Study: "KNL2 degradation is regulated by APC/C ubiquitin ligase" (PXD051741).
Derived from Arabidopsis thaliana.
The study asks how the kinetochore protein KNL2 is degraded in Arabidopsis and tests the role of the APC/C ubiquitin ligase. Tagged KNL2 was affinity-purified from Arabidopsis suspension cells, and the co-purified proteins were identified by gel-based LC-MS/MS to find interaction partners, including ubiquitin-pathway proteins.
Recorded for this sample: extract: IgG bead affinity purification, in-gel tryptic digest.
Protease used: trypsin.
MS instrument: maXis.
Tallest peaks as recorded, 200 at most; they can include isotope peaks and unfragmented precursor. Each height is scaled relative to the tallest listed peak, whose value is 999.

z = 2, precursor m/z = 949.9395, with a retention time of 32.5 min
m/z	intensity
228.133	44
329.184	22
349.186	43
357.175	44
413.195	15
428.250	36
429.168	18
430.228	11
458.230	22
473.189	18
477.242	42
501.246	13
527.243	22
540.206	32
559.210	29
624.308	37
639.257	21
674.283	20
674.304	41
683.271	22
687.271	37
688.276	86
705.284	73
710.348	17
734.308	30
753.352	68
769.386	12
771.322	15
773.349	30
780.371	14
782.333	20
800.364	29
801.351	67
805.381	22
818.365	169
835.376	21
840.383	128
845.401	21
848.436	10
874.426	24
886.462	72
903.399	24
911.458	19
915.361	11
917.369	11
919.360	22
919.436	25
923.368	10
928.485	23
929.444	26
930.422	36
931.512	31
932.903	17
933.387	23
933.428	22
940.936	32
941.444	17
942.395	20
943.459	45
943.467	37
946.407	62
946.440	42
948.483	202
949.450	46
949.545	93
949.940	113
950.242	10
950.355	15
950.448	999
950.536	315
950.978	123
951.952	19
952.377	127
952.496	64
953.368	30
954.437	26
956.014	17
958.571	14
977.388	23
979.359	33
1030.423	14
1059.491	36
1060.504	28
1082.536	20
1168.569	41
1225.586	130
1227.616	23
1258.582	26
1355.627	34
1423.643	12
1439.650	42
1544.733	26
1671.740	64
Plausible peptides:
  VQETSEGSQLSEFQSSR [0.99]
Formula: C77H123N23O33
Precursor neutral mass: 1897.864 Da
Order not fixed by the main ion series: V1-Q2, S5-E6, S15-R17
Annotated peaks:
mz,ion
228.133,b2
329.184,a3
349.186,y3
357.175,b3
430.228,a4
458.230,b4
477.242,y4
527.243,b5-H2O
624.308,y5
674.304,b6
753.352,y6
818.365,b8
840.383,y7
940.936,parent-H2O++
941.444,parent-H2O++ iso1
946.407,b9
949.940,parent++
1059.491,b10
1060.504,b10 iso1
1168.569,y10
1225.586,y11
1423.643,y13-H2O
1671.740,y15